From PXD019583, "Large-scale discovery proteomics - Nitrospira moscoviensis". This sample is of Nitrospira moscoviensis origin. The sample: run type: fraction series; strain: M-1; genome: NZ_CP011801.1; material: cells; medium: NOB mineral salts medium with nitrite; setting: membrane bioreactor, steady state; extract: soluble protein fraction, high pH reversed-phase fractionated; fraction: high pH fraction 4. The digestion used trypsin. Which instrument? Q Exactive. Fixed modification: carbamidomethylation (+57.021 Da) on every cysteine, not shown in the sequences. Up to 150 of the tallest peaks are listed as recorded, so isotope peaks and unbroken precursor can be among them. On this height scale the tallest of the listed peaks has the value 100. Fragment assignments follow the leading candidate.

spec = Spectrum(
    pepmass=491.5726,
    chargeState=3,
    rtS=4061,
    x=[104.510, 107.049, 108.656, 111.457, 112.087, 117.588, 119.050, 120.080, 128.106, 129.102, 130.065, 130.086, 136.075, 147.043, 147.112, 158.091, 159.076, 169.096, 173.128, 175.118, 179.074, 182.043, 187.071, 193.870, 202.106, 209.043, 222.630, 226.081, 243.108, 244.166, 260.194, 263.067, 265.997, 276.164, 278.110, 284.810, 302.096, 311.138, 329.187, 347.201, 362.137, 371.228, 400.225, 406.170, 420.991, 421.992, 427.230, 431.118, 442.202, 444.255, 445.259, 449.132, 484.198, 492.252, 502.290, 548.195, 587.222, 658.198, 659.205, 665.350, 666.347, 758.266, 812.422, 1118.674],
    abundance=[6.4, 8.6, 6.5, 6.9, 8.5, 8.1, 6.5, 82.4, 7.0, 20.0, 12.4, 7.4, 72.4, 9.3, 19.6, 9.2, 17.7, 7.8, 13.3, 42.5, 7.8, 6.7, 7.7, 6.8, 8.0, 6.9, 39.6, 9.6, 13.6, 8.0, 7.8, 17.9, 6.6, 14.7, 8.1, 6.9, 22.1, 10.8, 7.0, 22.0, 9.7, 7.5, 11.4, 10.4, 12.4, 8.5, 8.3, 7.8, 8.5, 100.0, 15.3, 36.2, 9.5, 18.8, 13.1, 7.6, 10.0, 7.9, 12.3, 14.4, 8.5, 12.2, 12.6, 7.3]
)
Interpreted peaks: y1 = 147.112, y2 = 260.194, y4 = 502.290, y5 = 665.350, y6 = 812.422, b2 = 187.071, b3 = 302.096, b4 = 449.132, b5 = 548.195, y1-18 = 129.102, y1-17 = 130.086, y3-17 = 371.228, b4-18 = 431.118, b5-64 = 484.198, a2 = 159.076, internal DM(+15.99)V = 362.137, internal YNQ = 406.170, immonium F = 120.080, immonium Y = 136.075
Sequence: DADM(+15.99)VIFYNQIK [99%]
Precursor mass error: -3.9 ppm; Share of listed intensity explained: 39%; Bonds covered: 9 of 11; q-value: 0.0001; Protein's organism: Nitrospira moscoviensis; Precursor neutral mass: 1471.696 Da; Order not fixed by the main ion series: D1-A2, N9-Q10